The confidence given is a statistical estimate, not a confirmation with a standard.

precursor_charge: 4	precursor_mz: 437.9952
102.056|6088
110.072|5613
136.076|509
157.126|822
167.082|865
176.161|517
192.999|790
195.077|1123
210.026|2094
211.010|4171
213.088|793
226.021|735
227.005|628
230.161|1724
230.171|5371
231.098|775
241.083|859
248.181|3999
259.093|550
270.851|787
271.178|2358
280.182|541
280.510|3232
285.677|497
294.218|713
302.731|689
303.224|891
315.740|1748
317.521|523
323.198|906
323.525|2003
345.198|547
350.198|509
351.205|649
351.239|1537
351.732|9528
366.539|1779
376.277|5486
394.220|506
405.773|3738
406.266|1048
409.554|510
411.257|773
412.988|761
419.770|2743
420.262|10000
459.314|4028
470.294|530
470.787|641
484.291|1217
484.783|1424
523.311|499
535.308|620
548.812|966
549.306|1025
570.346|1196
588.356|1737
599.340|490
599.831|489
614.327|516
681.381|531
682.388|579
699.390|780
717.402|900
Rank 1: [+229.1629]-K[+229.1629]N[+0.9840]HEEEM[+15.9949]K[+229.1629]
Estimated probability: 55%
Not ruled out: [+229.1629]-K[+229.1629]NHEEEM[+15.9949]K[+229.1629] as its M+1 isotope [40%]
A deamidated peptide is hard to tell from a heavier isotope of the unmodified one.
Measured neutral mass: 1747.952 Da
Peak identities under the best match:
376.277: y1
523.311: y2
294.218: b1(2+)
351.732: b2(2+)
420.262: b3(2+)
280.510: b3(3+)
484.783: b4(2+)
323.525: b4(3+)
549.306: b5(2+)
366.539: b5(3+)
409.554: b6(3+)
459.314: y2-CH4SO
588.356: y3-CH4SO
717.402: y4-CH4SO
411.257: b3-H2O(2+)
102.056: immonium E
110.072: immonium H
230.171: intact tag

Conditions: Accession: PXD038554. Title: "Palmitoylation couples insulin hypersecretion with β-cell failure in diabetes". The sample analysed here came from Mus musculus. Sample conditions: material: pancreatic islets; extract: acyl-RAC palmitoylated protein enrichment. The enzyme used for digestion was trypsin. The peptides were measured on Q Exactive HF.